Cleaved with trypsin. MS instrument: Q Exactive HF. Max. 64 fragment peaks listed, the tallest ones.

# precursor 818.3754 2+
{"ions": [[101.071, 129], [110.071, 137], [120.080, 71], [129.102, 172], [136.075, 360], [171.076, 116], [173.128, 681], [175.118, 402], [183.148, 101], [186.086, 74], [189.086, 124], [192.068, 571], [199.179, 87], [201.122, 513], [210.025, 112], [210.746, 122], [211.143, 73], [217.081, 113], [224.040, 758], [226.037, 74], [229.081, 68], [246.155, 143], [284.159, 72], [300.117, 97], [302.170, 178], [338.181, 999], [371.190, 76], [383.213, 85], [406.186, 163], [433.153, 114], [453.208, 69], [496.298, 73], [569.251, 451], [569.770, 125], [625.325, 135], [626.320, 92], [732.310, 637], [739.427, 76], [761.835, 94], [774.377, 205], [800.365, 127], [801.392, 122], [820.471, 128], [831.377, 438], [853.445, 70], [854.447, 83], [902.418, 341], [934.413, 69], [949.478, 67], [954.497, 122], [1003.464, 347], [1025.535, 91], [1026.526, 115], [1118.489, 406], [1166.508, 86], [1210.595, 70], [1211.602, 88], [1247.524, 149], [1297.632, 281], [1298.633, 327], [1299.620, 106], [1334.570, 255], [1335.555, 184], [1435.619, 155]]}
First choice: IPAGMTMMYHAQER, probability 90%
Modifications: none
Chemical formula: C69H110N20O20S3
Calculated mass: 1634.7367 Da
Precursor mass error: -0.3 ppm
Cleavages seen: 5 of 13
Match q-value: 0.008
Neutral mass: 1634.736 Da
What each peak is:
m/z 101.071: immonium Q
m/z 110.071: immonium H
m/z 136.075: immonium Y
m/z 175.118: y1
m/z 183.148: a2
m/z 211.143: b2
m/z 761.835: y13^2
m/z 934.413: y7
m/z 1166.508: y9
Probably co-isolated: VM[+15.9949]IHQPLGGYQGQATDIEIHAR [z=3] - y2 246.155, y3 383.213, y4 496.298, y7 853.445, y8 954.497, y9 1025.535, b12 1297.632